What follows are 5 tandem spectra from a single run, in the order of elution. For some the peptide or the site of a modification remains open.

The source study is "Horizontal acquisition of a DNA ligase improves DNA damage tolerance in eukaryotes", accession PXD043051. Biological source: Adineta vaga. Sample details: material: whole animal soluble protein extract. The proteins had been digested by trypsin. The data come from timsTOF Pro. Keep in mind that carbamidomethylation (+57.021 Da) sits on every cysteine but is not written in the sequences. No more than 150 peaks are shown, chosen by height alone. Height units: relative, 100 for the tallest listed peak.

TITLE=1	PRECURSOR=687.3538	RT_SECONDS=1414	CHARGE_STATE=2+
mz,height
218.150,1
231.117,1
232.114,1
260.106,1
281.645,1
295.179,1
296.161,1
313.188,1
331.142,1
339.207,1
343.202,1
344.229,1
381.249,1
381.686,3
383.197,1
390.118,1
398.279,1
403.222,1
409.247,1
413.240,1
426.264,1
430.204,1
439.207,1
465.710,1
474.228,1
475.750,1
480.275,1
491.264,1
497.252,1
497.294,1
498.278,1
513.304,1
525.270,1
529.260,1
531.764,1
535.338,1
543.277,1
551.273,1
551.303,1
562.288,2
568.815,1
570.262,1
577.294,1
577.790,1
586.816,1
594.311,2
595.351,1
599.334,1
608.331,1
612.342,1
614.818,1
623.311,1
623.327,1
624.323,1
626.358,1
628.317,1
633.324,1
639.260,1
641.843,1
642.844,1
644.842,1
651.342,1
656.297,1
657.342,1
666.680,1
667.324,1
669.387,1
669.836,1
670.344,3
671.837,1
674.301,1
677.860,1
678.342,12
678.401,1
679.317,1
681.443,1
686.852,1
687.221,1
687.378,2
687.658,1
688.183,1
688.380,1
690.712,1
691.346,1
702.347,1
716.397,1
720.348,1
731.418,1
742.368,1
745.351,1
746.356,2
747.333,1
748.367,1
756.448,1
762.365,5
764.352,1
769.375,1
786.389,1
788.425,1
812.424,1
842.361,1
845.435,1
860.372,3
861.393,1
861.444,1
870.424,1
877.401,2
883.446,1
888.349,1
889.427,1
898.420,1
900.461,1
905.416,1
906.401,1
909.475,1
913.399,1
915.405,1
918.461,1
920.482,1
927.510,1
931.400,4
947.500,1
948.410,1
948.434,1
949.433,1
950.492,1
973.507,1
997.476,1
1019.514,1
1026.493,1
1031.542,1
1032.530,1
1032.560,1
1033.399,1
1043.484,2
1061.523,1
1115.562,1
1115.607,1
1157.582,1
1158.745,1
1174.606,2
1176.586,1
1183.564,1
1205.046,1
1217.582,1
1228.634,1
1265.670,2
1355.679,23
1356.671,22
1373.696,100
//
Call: QALLADAEACRR
Probability: 0.99
Molecular formula: C55H96N20O19S
Precursor error: +3.6 ppm
Cleavages seen: 9 of 11
Explained peaks: y4+ (562.288); y6+ +AE (762.365); y6++ (381.686); y7+ +D (877.401); y7++ (439.207); y8+ +A (948.434); y9+ +L (1061.523); y10+ +L (1174.606); y11++ +A (623.327); b3+ +QAL (313.188); b4+ +L (426.264); b6+ +AD (612.342); b8+ +AE (812.424); b9+ +A (883.446); b10+ +C (1043.484); y3-NH3+ (474.228); y5-NH3+ (674.301); y6-NH3+ (745.351); y7-NH3+ (860.372); y7-H2O++ (430.204); y8-NH3+ (931.400); y8-H2O++ (465.710); y10-NH3+ (1157.582); y11-NH3+ (1228.634); y11-NH3++ (614.818); b3-H2O+ (295.179); b3-NH3+ (296.161); b4-NH3+ (409.247); b5-NH3+ (480.275); a4+ (398.279); precursor-H2O++ (678.342); precursor+ (1373.696); LLAD internal (413.240)

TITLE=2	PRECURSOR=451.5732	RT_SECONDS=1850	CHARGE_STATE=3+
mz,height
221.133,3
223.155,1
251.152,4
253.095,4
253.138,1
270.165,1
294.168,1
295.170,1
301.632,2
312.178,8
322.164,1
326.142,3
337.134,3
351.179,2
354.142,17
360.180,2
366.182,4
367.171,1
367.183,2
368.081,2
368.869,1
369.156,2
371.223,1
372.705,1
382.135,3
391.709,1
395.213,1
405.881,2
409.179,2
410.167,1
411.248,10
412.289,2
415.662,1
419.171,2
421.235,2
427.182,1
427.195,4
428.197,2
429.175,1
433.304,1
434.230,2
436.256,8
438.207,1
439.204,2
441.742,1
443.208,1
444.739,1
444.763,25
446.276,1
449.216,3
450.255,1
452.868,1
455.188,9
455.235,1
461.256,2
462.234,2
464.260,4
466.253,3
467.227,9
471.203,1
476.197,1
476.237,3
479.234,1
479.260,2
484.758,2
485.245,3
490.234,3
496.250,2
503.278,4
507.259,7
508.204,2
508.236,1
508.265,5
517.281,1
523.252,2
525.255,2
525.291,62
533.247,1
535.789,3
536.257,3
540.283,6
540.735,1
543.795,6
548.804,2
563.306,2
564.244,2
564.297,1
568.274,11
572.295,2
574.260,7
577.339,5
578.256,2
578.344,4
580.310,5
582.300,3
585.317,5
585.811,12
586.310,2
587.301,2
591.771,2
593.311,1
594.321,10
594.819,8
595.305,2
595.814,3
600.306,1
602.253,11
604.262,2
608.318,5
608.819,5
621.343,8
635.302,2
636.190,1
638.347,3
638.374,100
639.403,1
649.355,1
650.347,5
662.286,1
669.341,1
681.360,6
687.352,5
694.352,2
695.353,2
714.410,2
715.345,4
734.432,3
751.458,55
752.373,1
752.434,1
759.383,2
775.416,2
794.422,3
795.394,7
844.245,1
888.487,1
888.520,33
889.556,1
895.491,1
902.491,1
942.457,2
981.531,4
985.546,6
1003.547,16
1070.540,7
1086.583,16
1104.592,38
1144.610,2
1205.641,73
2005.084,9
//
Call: FTTDHLLNVHR
Probability: 0.99
Molecular formula: C60H93N19O17
Precursor error: -1.4 ppm
Cleavages seen: 9 of 10
Explained peaks: y2+ +HR (312.178); y3+ +V (411.248); y4+ +N (525.291); y5+ +L (638.374); y6+ +L (751.458); y7+ +H (888.520); y7++ (444.763); y8+ +D (1003.547); y9+ +T (1104.592); y9+++ (368.869); y10+ +T (1205.641); b5+ (602.253); b5++ (301.632); b6+ +L (715.345); b8+ +LN (942.457); y2-H2O+ (294.168); y5-NH3+ (621.343); y6-NH3+ (734.432); y8-H2O+ (985.546); y9-H2O+ (1086.583); y9-H2O++ (543.795); y10-H2O++ (594.321); a2+ (221.133); a5+ (574.260); a6+ (687.352); HL-CO internal (223.155); HL internal (251.152); DH internal (253.095); NVH internal (351.179); TDH internal (354.142); TTDH internal (455.188); LNVH internal (464.260); TDHL internal (467.227); DHLL internal (479.260); y10-H2O++ iso1 (594.819)

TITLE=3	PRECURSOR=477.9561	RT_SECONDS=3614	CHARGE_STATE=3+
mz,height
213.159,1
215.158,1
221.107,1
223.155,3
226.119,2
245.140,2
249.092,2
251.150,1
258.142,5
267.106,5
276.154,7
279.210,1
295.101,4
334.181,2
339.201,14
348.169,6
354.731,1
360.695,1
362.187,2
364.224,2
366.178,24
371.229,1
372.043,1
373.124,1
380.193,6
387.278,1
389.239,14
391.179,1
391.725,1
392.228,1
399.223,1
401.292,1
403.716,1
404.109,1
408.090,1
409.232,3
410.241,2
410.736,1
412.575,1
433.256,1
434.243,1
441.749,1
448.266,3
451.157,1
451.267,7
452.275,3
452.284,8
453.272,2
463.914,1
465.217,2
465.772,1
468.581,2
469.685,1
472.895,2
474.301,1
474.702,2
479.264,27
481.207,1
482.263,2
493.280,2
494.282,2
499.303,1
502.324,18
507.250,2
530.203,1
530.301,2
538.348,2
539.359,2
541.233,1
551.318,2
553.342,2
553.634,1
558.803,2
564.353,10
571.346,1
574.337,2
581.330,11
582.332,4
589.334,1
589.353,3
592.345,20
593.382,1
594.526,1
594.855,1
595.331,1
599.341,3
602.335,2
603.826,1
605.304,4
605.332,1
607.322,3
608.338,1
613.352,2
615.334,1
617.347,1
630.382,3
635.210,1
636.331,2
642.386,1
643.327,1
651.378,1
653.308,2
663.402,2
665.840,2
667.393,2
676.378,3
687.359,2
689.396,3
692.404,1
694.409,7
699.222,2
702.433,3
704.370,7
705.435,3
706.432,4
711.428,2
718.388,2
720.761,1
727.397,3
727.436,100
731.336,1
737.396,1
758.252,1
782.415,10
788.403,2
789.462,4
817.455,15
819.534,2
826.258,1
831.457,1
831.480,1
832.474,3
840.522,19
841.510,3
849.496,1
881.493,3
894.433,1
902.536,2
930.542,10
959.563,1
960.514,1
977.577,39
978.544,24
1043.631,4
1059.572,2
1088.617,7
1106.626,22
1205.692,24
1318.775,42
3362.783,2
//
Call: LLVEHLPQIIEK
Probability: 0.65
Lower-ranked matches: ILVEHLPQIIEK, 0.35
Explained peaks for the leading candidate: y2+ +EK (276.154); y3+ +I (389.239); y4+ +I (502.324); y5+ +Q (630.382); y6+ +P (727.436); y6++ (364.224); y7+ +L (840.522); y8+ +H (977.577); y9+ +E (1106.626); y10+ +V (1205.692); y11+ +L (1318.775); b5+ (592.345); b6+ +L (705.435); b8+ +PQ (930.542); b8++ (465.772); b9+ +I (1043.631); y2-H2O+ (258.142); y3-H2O+ (371.229); y5-NH3+ (613.352); y8-H2O+ (959.563); y9-H2O+ (1088.617); y11-NH3++ (651.378); b5-H2O+ (574.337); a5+ (564.353); LV internal (213.159); HL-CO internal (223.155); PQ internal (226.119); HL internal (251.150); LPQ internal (339.201); VEH-H2O internal (348.169); VEH internal (366.178); EHL internal (380.193); LVEH internal (479.264); PQIIE internal (581.330); PQIIE internal iso1 (582.332)

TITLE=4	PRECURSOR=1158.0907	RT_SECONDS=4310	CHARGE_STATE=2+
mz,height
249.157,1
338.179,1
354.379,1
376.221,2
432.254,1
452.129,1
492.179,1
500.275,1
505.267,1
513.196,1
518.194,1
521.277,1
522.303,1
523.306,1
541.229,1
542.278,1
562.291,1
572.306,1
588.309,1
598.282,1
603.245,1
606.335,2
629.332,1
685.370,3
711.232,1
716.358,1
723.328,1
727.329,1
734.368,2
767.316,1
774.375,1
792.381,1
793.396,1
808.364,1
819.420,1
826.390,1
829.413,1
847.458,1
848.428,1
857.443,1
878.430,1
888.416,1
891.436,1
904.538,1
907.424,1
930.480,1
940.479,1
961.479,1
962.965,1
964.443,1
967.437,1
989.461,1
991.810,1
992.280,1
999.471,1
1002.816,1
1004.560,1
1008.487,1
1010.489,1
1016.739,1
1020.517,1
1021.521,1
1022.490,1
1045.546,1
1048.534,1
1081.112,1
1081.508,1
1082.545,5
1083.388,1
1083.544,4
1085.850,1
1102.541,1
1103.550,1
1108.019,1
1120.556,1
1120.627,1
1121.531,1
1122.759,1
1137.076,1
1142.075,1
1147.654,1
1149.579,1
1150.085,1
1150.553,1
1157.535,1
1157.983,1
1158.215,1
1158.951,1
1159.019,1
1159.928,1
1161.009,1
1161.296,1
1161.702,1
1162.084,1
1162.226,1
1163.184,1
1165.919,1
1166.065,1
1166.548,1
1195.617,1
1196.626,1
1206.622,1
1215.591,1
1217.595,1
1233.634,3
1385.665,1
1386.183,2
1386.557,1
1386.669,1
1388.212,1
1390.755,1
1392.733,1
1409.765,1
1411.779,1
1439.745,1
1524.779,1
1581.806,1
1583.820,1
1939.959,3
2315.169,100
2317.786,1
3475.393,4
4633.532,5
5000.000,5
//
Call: YIVETQGDTLLPHYYALYR
Probability: 0.90
Molecular formula: C109H159N25O31
Precursor error: +1.5 ppm
Cleavages seen: 11 of 18
Explained peaks: y2+ +YR (338.179); y4+ +AL (522.303); y5+ +Y (685.370); y6+ +Y (848.428); y8+ +PH (1082.545); y9+ +L (1195.617); y11+ +TL (1409.765); y12+ +D (1524.779); y13+ +G (1581.806); y16+ +ETQ (1939.959); b3+ +YIV (376.221); b4+ +E (505.267); b6+ +TQ (734.368); b10+ (1120.556); b11+ +L (1233.634); y11-NH3+ (1392.733); y16-H2O++ (961.479); b5-H2O+ (588.309); b6-H2O+ (716.358); b7-NH3+ (774.375); b8-H2O+ (888.416); b9-H2O+ (989.461); b10-H2O+ (1102.541); a2+ (249.157); precursor-NH3++ (1149.579); precursor+ (2315.169); y8+ iso1 (1083.544); b10-H2O+ iso1 (1103.550); precursor-NH3++ iso1 (1150.085); y9+ iso1 (1196.626)

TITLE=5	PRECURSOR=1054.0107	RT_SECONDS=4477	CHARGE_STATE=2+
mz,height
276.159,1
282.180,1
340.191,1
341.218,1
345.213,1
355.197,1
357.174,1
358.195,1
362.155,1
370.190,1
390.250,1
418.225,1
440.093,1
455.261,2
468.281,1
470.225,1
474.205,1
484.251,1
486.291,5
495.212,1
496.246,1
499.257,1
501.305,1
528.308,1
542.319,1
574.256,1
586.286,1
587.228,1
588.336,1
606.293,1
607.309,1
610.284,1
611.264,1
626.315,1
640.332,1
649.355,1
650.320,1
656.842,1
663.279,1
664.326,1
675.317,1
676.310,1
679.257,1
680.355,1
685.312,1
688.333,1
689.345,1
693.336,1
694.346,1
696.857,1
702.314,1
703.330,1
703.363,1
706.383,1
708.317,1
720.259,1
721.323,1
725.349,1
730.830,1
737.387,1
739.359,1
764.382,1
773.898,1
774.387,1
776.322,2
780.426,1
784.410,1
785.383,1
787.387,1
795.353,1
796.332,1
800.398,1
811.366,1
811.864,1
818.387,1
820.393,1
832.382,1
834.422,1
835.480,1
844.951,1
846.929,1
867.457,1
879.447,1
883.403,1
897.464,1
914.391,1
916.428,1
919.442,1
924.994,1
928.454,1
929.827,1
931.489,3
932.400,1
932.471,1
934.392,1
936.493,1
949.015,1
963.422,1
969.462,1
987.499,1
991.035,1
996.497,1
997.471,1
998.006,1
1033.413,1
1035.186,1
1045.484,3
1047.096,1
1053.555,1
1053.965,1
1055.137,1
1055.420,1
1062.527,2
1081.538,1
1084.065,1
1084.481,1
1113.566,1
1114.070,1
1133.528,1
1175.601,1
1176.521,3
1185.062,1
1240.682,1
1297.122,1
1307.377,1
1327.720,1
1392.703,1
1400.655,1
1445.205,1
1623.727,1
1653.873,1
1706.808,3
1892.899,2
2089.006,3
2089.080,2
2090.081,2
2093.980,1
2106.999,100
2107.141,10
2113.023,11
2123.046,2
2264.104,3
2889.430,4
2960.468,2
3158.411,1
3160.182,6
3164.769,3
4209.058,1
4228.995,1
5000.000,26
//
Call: DVSVCFSHLMPQGYPLEK
Probability: 0.90
Molecular formula: C94H143N23O28S2
Precursor error: +7.3 ppm
Cleavages seen: 13 of 17
Explained peaks: y2+ +EK (276.159); y4+ +PL (486.291); y5+ +Y (649.355); y6+ +G (706.383); y7+ +Q (834.422); y8+ +P (931.489); y9+ +M (1062.527); y10+ +L (1175.601); y11++ +H (656.842); y13++ +FS (773.898); y14+ +C (1706.808); y16+ +SV (1892.899); y17++ +V (996.497); b8+ (932.400); b9+ +L (1045.484); b10+ +M (1176.521); b14++ (811.366); b16++ +PL (916.428); y4-H2O+ (468.281); y6-NH3+ (689.345); y17-H2O++ (987.499); b8-H2O+ (914.391); b13-NH3++ (721.323); precursor+ (2106.999); b14++ iso1 (811.864)